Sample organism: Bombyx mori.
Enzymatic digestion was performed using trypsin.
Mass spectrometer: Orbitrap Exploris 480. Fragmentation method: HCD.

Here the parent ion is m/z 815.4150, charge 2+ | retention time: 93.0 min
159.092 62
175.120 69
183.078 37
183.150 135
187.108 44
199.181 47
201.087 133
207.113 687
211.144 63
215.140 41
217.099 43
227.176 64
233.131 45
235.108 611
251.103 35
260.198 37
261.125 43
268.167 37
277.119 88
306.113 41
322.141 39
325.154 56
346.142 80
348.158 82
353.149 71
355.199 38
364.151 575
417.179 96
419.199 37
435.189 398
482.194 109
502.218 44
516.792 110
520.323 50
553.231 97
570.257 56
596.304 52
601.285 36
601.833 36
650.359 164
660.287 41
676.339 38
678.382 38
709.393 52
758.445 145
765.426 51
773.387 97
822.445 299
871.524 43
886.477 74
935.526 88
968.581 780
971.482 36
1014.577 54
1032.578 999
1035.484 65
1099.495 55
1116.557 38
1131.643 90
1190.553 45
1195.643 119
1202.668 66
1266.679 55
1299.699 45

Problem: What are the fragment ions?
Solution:
- y2, 260.20
- y4, 520.32
- y6, 678.38
- y7, 765.43
- y8, 822.45
- y9, 935.53
- y10, 1032.58
- y10++, 516.79
- y11, 1195.64
- y12, 1266.68
- b2, 235.11
- b3, 364.15
- b4, 435.19
- y8-CH4SO, 758.45
- y9-CH4SO, 871.52
- y10-CH4SO, 968.58
- y10-H2O, 1014.58
- y11-CH4SO, 1131.64
- b2-H2O, 217.10
- b3-H2O, 346.14
- b4-H2O, 417.18
- a2, 207.11
- internal-EA-H2O, 183.08
- internal-PI-CO, 183.15
- internal-LL-CO, 199.18
- internal-EA, 201.09
- internal-PI, 211.14
- internal-LL, 227.18
- internal-YP-CO, 233.13
- internal-YP, 261.13
- internal-PIG, 268.17
- internal-FE, 277.12
- internal-SAM[Oxidation], 306.11
- internal-FEA, 348.16
- internal-PIGS, 355.20
- internal-SAM[Oxidation]L, 419.20

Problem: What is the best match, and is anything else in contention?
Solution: SFEAYPIGSSAM[Oxidation]LLK
Confidence: secure

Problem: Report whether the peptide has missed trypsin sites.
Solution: No site was missed.